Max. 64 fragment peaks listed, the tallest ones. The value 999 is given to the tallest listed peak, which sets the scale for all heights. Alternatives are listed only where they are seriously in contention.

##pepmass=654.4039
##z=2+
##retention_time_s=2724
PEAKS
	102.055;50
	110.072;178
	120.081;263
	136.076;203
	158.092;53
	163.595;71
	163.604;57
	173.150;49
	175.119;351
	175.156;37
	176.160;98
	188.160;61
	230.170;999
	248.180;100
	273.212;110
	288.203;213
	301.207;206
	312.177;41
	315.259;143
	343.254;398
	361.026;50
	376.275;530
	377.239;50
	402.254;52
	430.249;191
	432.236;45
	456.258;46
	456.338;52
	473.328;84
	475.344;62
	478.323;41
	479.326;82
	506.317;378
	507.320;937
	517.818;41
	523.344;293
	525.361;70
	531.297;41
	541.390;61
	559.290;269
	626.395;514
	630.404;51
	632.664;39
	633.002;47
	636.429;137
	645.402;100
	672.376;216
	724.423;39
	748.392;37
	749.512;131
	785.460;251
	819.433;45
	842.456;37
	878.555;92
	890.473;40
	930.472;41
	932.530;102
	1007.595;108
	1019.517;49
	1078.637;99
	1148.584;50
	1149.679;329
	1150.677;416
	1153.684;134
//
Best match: (+229.16)-AEELLFK(+229.16)
Confidence in the match: 99%
Elemental formula: C56[13C]8H104N10[15N]2O16 | Mass error: +2.3 ppm | Matched intensity: 44% | Observed mass: 1306.793 Da | Residues whose order the peaks leave open: none
Marked peaks:
  102.055 immonium E
  120.081 immonium F
  230.170 tag ion
  273.212 a1
  301.207 b1
  376.275 y1
  402.254 a2
  430.249 b2
  506.317 y2-NH3
  523.344 y2
  531.297 a3
  559.290 b3
  636.429 y3
  645.402 p-H2O(2+)
  672.376 b4
  749.512 y4
  785.460 b5
  878.555 y5
  932.530 b6
  1007.595 y6

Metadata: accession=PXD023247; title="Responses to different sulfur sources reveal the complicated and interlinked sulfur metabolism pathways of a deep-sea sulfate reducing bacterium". The sample was obtained from Oceanidesulfovibrio marinus. Experimental condition: run type: fraction series; strain: CS1; material: cells. The protease here was trypsin. Note that the data were acquired on Q Exactive Plus with HCD fragmentation.